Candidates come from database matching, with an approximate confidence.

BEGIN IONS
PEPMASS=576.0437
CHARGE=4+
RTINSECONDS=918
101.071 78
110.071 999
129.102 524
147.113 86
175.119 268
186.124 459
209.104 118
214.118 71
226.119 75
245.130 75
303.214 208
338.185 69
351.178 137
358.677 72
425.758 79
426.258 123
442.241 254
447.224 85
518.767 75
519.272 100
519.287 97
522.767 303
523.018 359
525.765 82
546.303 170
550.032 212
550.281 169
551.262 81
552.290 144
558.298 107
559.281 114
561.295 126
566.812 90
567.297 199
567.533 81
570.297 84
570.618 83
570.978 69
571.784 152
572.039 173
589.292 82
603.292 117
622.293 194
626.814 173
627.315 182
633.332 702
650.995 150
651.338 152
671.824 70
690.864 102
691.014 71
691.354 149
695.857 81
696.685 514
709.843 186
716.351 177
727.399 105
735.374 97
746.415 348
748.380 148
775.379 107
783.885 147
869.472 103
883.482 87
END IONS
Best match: NVHAEALADKMTHHLSGGEKR [secure, 99%]
Chemical formula: C96H157N33O31S
Calculated mass: 2300.1444 Da
Explained intensity: 65%
Bond coverage: 16 of 20
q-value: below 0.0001
Taxon: Akkermansia muciniphila
Ion assignments: 110.071 is immonium H, 175.119 is y1, 186.124 is a2, 209.104 is internal HA, 214.118 is b2, 303.214 is y2, 338.185 is internal HLS, 351.178 is b3, 442.241 is y8 2+, 522.767 is y19 4+, 523.018 is y19 4+ isotope, 546.303 is y5, 551.262 is b5, 552.290 is y10-H2O 2+, 561.295 is y10 2+, 571.784 is precursor-NH3 4+, 572.039 is precursor-NH3 4+ isotope, 622.293 is b6, 626.814 is y11 2+, 627.315 is y17 3+, 633.332 is y6, 650.995 is y18 3+, 690.864 is y12 2+, 696.685 is y19 3+, 709.843 is b13 2+, 735.374 is b7, 746.415 is y7, 748.380 is y13 2+, 775.379 is y14-NH3 2+, 783.885 is y14 2+, 883.482 is y8

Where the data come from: Species: Akkermansia muciniphila ATCC BAA-835. Recorded for this sample: strain: MucT (ATCC BAA-835); material: cells; medium: basal medium; treatment: vehicle control; time: 21 h. Peptides were generated by digestion with trypsin. Run on Orbitrap Exploris 480, fragmented with HCD.